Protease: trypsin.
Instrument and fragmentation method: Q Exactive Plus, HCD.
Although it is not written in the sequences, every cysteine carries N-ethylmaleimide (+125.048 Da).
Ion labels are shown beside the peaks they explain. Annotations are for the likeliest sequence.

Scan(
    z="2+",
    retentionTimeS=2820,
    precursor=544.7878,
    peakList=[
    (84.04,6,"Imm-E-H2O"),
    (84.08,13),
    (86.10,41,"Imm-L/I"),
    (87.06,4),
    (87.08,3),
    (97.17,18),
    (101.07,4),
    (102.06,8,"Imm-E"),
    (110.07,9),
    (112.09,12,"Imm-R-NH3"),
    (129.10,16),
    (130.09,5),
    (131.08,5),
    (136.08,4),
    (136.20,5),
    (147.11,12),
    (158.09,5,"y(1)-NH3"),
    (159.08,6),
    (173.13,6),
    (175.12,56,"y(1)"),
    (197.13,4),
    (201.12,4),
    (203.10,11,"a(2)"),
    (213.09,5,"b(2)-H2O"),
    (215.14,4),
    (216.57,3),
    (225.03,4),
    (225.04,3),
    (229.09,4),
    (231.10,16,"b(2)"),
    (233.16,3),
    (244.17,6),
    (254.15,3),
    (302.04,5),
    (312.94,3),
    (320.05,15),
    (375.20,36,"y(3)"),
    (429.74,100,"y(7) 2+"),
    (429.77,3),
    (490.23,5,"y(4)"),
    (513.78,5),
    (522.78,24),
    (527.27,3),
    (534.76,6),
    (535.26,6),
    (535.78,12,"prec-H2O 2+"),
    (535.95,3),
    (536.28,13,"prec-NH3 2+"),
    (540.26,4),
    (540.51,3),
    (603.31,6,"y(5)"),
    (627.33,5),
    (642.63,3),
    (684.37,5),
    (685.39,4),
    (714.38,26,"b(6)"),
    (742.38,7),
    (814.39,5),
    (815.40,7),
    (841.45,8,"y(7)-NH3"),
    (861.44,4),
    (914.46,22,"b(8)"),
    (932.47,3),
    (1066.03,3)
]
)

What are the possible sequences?
#1 TEVRLDAER [99%]

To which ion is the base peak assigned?
m/z 429.74 is assigned as y(7) 2+, that is, the last 7 residues (VRLDAER), charge 2+.

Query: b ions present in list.
b2, b6 and b8.

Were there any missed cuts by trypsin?
1 missed, following R4.